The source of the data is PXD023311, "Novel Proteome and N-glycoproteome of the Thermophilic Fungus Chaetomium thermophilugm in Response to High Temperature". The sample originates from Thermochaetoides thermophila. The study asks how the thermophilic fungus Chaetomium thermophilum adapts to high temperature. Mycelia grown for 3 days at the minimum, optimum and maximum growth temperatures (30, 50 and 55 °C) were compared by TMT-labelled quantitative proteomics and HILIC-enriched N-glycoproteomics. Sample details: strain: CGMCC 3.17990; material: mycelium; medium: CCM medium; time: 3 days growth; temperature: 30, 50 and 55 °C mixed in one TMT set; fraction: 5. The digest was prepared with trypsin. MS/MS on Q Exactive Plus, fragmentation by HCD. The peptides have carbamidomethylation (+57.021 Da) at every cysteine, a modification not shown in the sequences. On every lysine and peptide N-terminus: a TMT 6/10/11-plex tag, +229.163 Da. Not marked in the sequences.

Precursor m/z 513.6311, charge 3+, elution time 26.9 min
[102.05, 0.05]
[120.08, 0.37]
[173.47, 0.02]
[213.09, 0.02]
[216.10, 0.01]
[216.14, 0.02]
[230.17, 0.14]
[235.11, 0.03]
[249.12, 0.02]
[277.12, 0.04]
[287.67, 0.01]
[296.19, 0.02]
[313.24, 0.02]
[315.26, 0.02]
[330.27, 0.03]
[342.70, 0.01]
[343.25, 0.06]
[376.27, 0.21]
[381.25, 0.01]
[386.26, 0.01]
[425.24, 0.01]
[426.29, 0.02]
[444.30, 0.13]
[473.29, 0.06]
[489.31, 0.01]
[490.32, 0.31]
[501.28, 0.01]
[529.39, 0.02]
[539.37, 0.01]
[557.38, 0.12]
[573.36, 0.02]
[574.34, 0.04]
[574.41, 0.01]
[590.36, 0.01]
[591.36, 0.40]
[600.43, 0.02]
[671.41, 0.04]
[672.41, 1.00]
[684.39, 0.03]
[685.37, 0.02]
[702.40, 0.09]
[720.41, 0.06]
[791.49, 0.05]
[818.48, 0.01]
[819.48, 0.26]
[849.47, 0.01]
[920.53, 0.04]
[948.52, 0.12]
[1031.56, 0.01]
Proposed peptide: LTLDFETNK
Chance of being right: 0.99
Other contenders: n/a
Monoisotopic mass: 1537.8758 Da | Matched intensity: 92% | Backbone bonds with an ion: 8 of 8 | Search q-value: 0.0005 | Protein: 40S ribosomal protein S17-like protein (CTHT_0037790, G0S871) | Protein positions: 24-32 | Species: Chaetomium thermophilum | Neutral mass: 1537.871 Da | Residues the ladder does not order: none
Peak assignments: 102.05 [immonium E], 120.08 [immonium F], 216.10 [internal-TN], 230.17 [intact tag], 249.12 [internal-FE-CO], 277.12 [internal-FE], 287.67 [y3-NH3^2], 296.19 [y3^2], 315.26 [a1], 343.25 [b1], 376.27 [y1], 425.24 [y5-H2O^2], 426.29 [b2-H2O], 444.30 [b2], 473.29 [y2-NH3], 490.32 [y2], 529.39 [a3], 539.37 [b3-H2O], 557.38 [b3], 573.36 [y3-H2O], 574.34 [y3-NH3], 591.36 [y3], 672.41 [b4], 702.40 [y4-H2O], 720.41 [y4], 791.49 [a5], 819.48 [b5], 849.47 [y5-H2O], 920.53 [a6], 948.52 [b6], 1031.56 [b7-H2O]